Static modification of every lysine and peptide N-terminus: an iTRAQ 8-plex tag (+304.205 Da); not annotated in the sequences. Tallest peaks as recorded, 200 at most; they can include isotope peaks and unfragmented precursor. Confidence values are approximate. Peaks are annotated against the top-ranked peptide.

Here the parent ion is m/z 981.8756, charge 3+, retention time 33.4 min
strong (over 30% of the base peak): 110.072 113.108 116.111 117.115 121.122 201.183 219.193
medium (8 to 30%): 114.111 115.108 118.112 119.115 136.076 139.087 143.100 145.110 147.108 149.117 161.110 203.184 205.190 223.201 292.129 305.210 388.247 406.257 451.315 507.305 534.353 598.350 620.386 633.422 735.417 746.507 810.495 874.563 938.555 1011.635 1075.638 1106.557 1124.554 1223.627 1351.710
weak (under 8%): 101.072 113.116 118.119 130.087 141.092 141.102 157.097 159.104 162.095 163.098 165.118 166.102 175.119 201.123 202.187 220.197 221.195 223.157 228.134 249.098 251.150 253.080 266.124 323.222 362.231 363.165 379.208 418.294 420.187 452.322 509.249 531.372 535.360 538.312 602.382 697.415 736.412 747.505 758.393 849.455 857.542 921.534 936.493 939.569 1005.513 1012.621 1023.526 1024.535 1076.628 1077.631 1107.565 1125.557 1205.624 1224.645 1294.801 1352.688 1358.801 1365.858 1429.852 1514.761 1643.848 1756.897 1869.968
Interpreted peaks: y1 451.315; y2 598.350; y3 697.415; y4 810.495; y5 938.555; y6 1075.638; y6^2+ 538.312; y9 1358.801; y10 1429.852; b1 406.257; b2 507.305; b3 620.386; b4 735.417; b5 849.455; b6 936.493; b7 1023.526; b8 1124.554; b9 1223.627; b10 1351.710; b11 1514.761; y2-CH4SO 534.353; y3-CH4SO 633.422; y4-CH4SO 746.507; y5-CH4SO 874.563; y5-NH3 921.534; y9-CH4SO 1294.801; b3-H2O 602.382; b7-H2O 1005.513; b8-H2O 1106.557; b9-H2O 1205.624; internal-YAG 292.129; internal-QYA 363.165; internal-IHQ 379.208; internal-QYAG 420.187; immonium Q 101.072; immonium H 110.072; immonium Y 136.076; whole tag 305.210; tag reporter 113.108; tag reporter 113.116; tag reporter 114.111; tag reporter 115.108; tag reporter 116.111; tag reporter 117.115; tag reporter 118.112; tag reporter 118.119; tag reporter 119.115; tag reporter 121.122; y1 isotope 452.322; y2-CH4SO isotope 535.360; y4-CH4SO isotope 747.505; b7 isotope 1024.535; b8-H2O isotope 1107.565; b8 isotope 1125.557
Suggested sequence: TTLDNSSTVQYAGLIHQLVM[Oxidation]K, 0.99
PTMs: oxidation on M20
Formula: C115[13C]14H215N33[15N]2O40S
Calculated monoisotopic mass: 2942.5997 Da
Mass error: +1.8 ppm
Share of listed intensity explained: 68%
Bond coverage: 18 of 20
Stretches of unproven order: G13-I15

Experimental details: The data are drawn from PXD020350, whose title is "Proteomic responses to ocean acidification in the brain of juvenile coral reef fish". Species sampled: Acanthochromis polyacanthus. Sample conditions: material: whole brain; time: juvenile, 5 weeks old; extract: protein, tryptic peptides, SCX fractionated; mixed channels: control and elevated CO2 (short-term, long-term, inter-generational) for sensitive and tolerant parental phenotypes. Enzymatic digestion was performed using trypsin. These spectra were measured on Q Exactive HF.